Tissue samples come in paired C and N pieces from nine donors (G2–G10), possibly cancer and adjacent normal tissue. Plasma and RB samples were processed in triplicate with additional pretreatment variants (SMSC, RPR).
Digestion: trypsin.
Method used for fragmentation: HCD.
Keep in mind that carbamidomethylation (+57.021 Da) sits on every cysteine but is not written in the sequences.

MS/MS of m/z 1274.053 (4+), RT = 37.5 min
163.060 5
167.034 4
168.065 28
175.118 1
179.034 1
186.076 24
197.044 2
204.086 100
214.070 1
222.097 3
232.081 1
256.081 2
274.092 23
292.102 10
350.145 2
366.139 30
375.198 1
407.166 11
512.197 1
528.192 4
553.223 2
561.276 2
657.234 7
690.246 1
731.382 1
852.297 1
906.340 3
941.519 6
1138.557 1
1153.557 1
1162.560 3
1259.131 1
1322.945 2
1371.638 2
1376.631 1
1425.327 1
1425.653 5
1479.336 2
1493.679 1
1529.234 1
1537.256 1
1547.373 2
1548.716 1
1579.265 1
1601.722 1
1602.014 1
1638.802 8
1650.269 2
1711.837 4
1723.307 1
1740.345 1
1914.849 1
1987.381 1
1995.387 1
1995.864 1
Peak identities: none
First choice: not identified
Precursor neutral mass: 5092.183 Da